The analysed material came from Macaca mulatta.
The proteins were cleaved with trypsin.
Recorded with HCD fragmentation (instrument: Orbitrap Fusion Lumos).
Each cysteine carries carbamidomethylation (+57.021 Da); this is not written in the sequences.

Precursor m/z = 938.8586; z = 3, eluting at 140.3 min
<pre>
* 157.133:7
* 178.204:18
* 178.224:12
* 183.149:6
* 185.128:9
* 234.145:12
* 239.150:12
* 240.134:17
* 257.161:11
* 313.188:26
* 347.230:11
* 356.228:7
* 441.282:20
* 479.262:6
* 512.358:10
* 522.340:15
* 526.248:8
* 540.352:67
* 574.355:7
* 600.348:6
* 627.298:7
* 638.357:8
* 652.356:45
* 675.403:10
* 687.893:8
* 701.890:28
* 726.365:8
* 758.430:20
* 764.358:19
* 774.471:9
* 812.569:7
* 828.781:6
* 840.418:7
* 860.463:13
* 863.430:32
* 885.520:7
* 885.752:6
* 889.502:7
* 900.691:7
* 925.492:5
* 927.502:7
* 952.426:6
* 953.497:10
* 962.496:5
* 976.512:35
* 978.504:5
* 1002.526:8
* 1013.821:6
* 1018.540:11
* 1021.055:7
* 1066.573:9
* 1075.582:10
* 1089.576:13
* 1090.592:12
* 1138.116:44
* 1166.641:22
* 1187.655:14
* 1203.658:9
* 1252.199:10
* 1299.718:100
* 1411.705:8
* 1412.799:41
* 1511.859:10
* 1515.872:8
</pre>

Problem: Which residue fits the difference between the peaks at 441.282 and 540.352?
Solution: The residue mass of valine (V) is 99.068, which matches the gap of 99.070.

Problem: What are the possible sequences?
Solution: LAQKVPTADLEHVLPLAEDVTNILSK
Est. probability: 99%

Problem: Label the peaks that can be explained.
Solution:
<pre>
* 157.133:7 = a2
* 178.204:18 = unassigned
* 178.224:12 = unassigned
* 183.149:6 = unassigned
* 185.128:9 = b2
* 234.145:12 = y2
* 239.150:12 = unassigned
* 240.134:17 = unassigned
* 257.161:11 = internal QK
* 313.188:26 = b3
* 347.230:11 = y3
* 356.228:7 = internal QKV
* 441.282:20 = b4
* 479.262:6 = internal LEHV
* 512.358:10 = a5
* 522.340:15 = b5-18
* 526.248:8 = internal PLAED
* 540.352:67 = b5
* 574.355:7 = y5
* 600.348:6 = unassigned
* 627.298:7 = internal PTADLE
* 638.357:8 = unassigned
* 652.356:45 = b12^2+
* 675.403:10 = y6
* 687.893:8 = unassigned
* 701.890:28 = b13^2+
* 726.365:8 = unassigned
* 758.430:20 = b14^2+
* 764.358:19 = unassigned
* 774.471:9 = y7
* 812.569:7 = unassigned
* 828.781:6 = unassigned
* 840.418:7 = unassigned
* 860.463:13 = unassigned
* 863.430:32 = unassigned
* 885.520:7 = unassigned
* 885.752:6 = unassigned
* 889.502:7 = y8
* 900.691:7 = unassigned
* 925.492:5 = unassigned
* 927.502:7 = unassigned
* 952.426:6 = unassigned
* 953.497:10 = unassigned
* 962.496:5 = unassigned
* 976.512:35 = unassigned
* 978.504:5 = unassigned
* 1002.526:8 = unassigned
* 1013.821:6 = unassigned
* 1018.540:11 = y9
* 1021.055:7 = b19^2+
* 1066.573:9 = unassigned
* 1075.582:10 = unassigned
* 1089.576:13 = y10
* 1090.592:12 = unassigned
* 1138.116:44 = y21^2+
* 1166.641:22 = b11
* 1187.655:14 = y22^2+
* 1203.658:9 = unassigned
* 1252.199:10 = unassigned
* 1299.718:100 = y12
* 1411.705:8 = unassigned
* 1412.799:41 = y13
* 1511.859:10 = y14
* 1515.872:8 = b14
</pre>

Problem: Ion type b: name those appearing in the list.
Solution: b2, b3, b4, b5, b11, b12, b13, b14 and b19.

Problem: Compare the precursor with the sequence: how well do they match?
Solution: With a calculated m/z of 938.8586, the error comes to 0.0 ppm.